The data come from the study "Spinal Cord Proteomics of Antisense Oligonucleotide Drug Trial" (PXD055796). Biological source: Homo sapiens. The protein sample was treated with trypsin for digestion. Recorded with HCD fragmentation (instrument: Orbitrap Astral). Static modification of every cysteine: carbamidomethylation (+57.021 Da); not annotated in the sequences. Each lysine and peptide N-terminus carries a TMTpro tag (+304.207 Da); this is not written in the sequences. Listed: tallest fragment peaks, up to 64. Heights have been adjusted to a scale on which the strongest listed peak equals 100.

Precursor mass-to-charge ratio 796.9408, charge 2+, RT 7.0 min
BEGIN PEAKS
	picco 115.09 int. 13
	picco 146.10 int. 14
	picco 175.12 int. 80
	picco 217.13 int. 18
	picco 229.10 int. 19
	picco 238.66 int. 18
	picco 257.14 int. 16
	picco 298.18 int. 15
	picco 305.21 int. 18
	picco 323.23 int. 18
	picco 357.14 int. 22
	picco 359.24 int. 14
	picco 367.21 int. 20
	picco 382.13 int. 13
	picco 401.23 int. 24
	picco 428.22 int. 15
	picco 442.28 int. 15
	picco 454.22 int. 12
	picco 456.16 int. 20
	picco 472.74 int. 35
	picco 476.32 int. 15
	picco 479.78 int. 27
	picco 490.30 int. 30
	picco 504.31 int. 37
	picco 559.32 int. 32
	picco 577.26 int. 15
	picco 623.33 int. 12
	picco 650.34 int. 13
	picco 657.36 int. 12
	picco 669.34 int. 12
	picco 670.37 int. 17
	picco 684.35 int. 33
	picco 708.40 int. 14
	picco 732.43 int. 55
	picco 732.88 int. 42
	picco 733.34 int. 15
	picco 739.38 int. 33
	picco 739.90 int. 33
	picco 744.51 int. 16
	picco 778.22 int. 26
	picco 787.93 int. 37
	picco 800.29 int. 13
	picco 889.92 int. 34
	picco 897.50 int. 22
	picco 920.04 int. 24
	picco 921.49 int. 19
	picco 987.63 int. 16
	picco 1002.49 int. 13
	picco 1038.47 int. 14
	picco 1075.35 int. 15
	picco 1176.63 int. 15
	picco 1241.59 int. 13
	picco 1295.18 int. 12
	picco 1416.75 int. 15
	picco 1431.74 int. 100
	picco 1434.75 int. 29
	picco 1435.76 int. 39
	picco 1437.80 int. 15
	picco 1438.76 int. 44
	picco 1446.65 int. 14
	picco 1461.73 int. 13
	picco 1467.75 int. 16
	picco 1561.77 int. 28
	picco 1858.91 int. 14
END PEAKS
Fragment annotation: nothing assigned
Best hit: unknown